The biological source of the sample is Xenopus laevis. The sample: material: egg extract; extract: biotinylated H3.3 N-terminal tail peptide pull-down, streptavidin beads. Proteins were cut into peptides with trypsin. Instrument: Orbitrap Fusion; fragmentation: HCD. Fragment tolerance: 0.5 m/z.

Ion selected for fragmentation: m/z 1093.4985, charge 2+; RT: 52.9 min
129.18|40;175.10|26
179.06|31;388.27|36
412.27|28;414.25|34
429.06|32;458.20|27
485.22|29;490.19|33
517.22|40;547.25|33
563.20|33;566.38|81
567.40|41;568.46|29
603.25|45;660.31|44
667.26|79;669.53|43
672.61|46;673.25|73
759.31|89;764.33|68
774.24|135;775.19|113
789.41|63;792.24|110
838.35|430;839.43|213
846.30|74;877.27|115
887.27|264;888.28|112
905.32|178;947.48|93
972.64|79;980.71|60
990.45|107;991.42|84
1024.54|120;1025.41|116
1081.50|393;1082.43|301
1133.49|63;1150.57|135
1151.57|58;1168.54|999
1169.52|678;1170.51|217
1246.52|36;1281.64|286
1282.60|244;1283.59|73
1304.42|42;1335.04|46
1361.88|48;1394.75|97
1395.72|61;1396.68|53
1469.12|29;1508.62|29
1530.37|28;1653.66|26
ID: QMGAERETDLQHEDNKER
Reliability: very likely, 90%
Modified residues: none
Bonds covered: 6 of 17
Measured neutral mass: 2184.982 Da
Peaks accounted for:
129.18|40 (?);175.10|26 (y_1)
179.06|31 (?);388.27|36 (b_4)
412.27|28 (?);414.25|34 (y_3-H2O)
429.06|32 (?);458.20|27 (?)
485.22|29 (?);490.19|33 (?)
517.22|40 (b_5);547.25|33 (?)
563.20|33 (?);566.38|81 (b_10 2+)
567.40|41 (?);568.46|29 (?)
603.25|45 (?);660.31|44 (?)
667.26|79 (?);669.53|43 (?)
672.61|46 (?);673.25|73 (b_6)
759.31|89 (?);764.33|68 (?)
774.24|135 (a_7);775.19|113 (?)
789.41|63 (?);792.24|110 (?)
838.35|430 (?);839.43|213 (?)
846.30|74 (?);877.27|115 (?)
887.27|264 (?);888.28|112 (?)
905.32|178 (?);947.48|93 (?)
972.64|79 (?);980.71|60 (?)
990.45|107 (a_9);991.42|84 (?)
1024.54|120 (?);1025.41|116 (?)
1081.50|393 (?);1082.43|301 (?)
1133.49|63 (?);1150.57|135 (y_9-H2O)
1151.57|58 (?);1168.54|999 (y_9)
1169.52|678 (y_9 13C);1170.51|217 (?)
1246.52|36 (?);1281.64|286 (?)
1282.60|244 (?);1283.59|73 (?)
1304.42|42 (?);1335.04|46 (?)
1361.88|48 (?);1394.75|97 (?)
1395.72|61 (?);1396.68|53 (?)
1469.12|29 (?);1508.62|29 (b_13-NH3)
1530.37|28 (?);1653.66|26 (?)